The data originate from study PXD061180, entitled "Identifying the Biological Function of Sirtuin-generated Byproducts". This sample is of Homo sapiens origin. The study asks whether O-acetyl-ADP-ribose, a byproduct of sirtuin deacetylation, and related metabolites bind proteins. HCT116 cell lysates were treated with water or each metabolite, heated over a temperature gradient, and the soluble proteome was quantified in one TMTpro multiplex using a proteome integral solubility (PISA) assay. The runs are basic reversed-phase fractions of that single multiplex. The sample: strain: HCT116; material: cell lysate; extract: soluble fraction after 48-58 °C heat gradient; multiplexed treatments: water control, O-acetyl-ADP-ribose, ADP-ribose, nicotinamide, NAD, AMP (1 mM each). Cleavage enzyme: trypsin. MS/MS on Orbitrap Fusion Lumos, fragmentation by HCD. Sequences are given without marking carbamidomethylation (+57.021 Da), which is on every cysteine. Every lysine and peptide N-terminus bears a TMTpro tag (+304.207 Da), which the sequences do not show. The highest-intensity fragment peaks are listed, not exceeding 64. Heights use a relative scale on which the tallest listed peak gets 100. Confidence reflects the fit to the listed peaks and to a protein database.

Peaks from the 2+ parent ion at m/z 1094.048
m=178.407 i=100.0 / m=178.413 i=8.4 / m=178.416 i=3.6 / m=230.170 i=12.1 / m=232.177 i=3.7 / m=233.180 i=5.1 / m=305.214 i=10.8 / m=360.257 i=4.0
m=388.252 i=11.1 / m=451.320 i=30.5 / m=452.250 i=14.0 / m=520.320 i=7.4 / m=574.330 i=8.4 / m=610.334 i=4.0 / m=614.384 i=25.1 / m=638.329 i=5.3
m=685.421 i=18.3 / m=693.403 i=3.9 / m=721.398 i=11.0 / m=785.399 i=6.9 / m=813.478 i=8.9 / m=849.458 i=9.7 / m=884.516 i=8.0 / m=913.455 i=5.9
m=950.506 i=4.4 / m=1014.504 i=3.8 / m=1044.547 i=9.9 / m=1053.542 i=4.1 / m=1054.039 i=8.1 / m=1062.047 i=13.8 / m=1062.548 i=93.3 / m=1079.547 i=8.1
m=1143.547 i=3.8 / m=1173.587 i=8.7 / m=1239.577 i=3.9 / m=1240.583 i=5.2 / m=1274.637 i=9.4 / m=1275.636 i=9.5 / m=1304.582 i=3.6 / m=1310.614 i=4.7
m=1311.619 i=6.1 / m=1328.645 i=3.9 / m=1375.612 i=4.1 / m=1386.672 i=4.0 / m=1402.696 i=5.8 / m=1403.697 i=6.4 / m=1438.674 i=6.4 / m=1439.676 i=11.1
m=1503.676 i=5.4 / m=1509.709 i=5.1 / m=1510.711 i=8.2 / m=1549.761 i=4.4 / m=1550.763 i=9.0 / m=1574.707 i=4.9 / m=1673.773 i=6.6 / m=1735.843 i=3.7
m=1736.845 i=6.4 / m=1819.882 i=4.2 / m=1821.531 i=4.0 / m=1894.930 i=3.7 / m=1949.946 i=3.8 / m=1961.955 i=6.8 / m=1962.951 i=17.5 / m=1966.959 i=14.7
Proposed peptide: M(ox)WFQTECAQAYK [confident]
Modified residues: oxidation on M1; Elemental formula: C86[13C]14H149N19[15N]4O27S2; Calculated mass: 2186.0786 Da; Bonds covered: 11 of 11; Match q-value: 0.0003; Protein match: N-alpha-acetyltransferase 15, NatA auxiliary subunit (NAA15, Q9BXJ9); Location: 485-496; Measured neutral mass: 2186.081 Da; Termini: one end was not made by the enzyme; Order taken from the database: none
Ion assignments:
m=178.407 i=100.0 (unassigned) / m=178.413 i=8.4 (unassigned) / m=178.416 i=3.6 (unassigned) / m=230.170 i=12.1 (unassigned) / m=232.177 i=3.7 (unassigned) / m=233.180 i=5.1 (unassigned) / m=305.214 i=10.8 (whole tag) / m=360.257 i=4.0 (unassigned)
m=388.252 i=11.1 (unassigned) / m=451.320 i=30.5 (y1) / m=452.250 i=14.0 (b1) / m=520.320 i=7.4 (unassigned) / m=574.330 i=8.4 (b2-CH4SO) / m=610.334 i=4.0 (a2) / m=614.384 i=25.1 (y2) / m=638.329 i=5.3 (b2)
m=685.421 i=18.3 (y3) / m=693.403 i=3.9 (unassigned) / m=721.398 i=11.0 (b3-CH4SO) / m=785.399 i=6.9 (b3) / m=813.478 i=8.9 (y4) / m=849.458 i=9.7 (b4-CH4SO) / m=884.516 i=8.0 (y5) / m=913.455 i=5.9 (b4)
m=950.506 i=4.4 (b5-CH4SO) / m=1014.504 i=3.8 (b5) / m=1044.547 i=9.9 (y6) / m=1053.542 i=4.1 (unassigned) / m=1054.039 i=8.1 (unassigned) / m=1062.047 i=13.8 (prec-CH4SO++) / m=1062.548 i=93.3 (unassigned) / m=1079.547 i=8.1 (b6-CH4SO)
m=1143.547 i=3.8 (b6) / m=1173.587 i=8.7 (y7) / m=1239.577 i=3.9 (b7-CH4SO) / m=1240.583 i=5.2 (b7-CH4SO iso1) / m=1274.637 i=9.4 (y8) / m=1275.636 i=9.5 (y8 iso1) / m=1304.582 i=3.6 (unassigned) / m=1310.614 i=4.7 (b8-CH4SO)
m=1311.619 i=6.1 (b8-CH4SO iso1) / m=1328.645 i=3.9 (unassigned) / m=1375.612 i=4.1 (unassigned) / m=1386.672 i=4.0 (unassigned) / m=1402.696 i=5.8 (y9) / m=1403.697 i=6.4 (y9 iso1) / m=1438.674 i=6.4 (b9-CH4SO) / m=1439.676 i=11.1 (b9-CH4SO iso1)
m=1503.676 i=5.4 (unassigned) / m=1509.709 i=5.1 (b10-CH4SO) / m=1510.711 i=8.2 (b10-CH4SO iso1) / m=1549.761 i=4.4 (y10) / m=1550.763 i=9.0 (unassigned) / m=1574.707 i=4.9 (unassigned) / m=1673.773 i=6.6 (unassigned) / m=1735.843 i=3.7 (y11)
m=1736.845 i=6.4 (y11 iso1) / m=1819.882 i=4.2 (unassigned) / m=1821.531 i=4.0 (unassigned) / m=1894.930 i=3.7 (unassigned) / m=1949.946 i=3.8 (unassigned) / m=1961.955 i=6.8 (unassigned) / m=1962.951 i=17.5 (unassigned) / m=1966.959 i=14.7 (unassigned)